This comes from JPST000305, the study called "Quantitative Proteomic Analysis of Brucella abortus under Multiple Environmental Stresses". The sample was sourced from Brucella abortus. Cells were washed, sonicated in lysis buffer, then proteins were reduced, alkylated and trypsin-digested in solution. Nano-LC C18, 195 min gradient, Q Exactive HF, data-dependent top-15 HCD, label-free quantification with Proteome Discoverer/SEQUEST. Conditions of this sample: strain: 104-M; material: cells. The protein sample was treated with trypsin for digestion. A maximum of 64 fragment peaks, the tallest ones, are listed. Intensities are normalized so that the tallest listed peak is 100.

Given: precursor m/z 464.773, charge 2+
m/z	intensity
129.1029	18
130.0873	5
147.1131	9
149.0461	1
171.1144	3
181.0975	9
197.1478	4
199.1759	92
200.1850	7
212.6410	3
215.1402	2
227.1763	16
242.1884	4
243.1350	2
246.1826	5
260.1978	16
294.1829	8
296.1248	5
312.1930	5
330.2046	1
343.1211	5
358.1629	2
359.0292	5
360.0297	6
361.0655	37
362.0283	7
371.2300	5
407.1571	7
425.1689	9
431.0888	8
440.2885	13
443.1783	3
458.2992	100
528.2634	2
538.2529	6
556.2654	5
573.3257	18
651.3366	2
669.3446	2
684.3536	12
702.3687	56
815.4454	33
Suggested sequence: LLEDPTLK 99%
Formula: C42H73N9O14
Share of listed intensity explained: 58%
Cleavages seen: 6 of 7
Residues the ladder does not order: P5-T6
Assignments: 129.1029 = y1-H2O, 130.0873 = y1-NH3, 147.1131 = y1, 215.1402 = TL internal, 227.1763 = b2, 242.1884 = y2-H2O, 243.1350 = LE internal, 260.1978 = y2, 294.1829 = PTL-H2O internal, 312.1930 = PTL internal, 358.1629 = LED internal, 440.2885 = y4-H2O, 443.1783 = EDPT internal, 458.2992 = y4, 573.3257 = y5, 651.3366 = b6-H2O, 669.3446 = b6, 684.3536 = y6-H2O, 702.3687 = y6, 815.4454 = y7